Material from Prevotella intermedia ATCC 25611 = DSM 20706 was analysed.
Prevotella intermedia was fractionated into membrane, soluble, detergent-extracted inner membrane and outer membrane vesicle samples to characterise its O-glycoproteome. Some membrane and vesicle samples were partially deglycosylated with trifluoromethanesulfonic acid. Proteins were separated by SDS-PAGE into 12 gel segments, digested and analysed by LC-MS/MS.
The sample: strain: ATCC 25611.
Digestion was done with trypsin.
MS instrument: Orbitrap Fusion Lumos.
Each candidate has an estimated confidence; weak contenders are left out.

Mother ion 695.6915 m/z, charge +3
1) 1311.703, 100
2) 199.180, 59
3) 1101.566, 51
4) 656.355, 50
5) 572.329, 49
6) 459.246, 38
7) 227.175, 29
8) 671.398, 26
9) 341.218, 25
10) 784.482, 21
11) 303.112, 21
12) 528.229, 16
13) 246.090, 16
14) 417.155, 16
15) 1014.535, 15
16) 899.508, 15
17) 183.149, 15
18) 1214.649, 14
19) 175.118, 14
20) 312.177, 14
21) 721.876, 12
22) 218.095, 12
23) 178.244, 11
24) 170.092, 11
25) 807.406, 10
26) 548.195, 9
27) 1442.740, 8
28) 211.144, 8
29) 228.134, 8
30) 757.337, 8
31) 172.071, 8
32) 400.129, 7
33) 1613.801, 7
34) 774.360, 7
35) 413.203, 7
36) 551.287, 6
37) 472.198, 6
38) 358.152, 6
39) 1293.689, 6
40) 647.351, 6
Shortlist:
1. LLNMGNMPLSDDLVIFHR | high
Elemental formula: C92H149N25O26S2; Calculated mass: 2084.0547 Da; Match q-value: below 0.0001; Protein: Glutamate mutase epsilon subunit (glmE, A0A2A6ECZ2); Protein positions: 430-447; Observed mass: 2084.053 Da
Marked peaks:
175.118 y1
312.177 y2
459.246 y3
572.329 y4
671.398 y5
784.482 y6
899.508 y7
1014.535 y8
1101.566 y9
551.287 y9²⁺
1214.649 y10
1311.703 y11
656.355 y11²⁺
1442.740 y12
721.876 y12²⁺
1613.801 y14
807.406 y14²⁺
227.175 b2
341.218 b3
774.360 b7
1293.689 y11-H2O
647.351 y11-H2O²⁺
757.337 b7-NH3
199.180 a2
172.071 internal-GN
183.149 internal-PL-CO
211.144 internal-PL
218.095 internal-NM-CO
228.134 internal-LN
246.090 internal-NM
303.112 internal-NMG
413.203 internal-PLSD
417.155 internal-NMGN
528.229 internal-PLSDD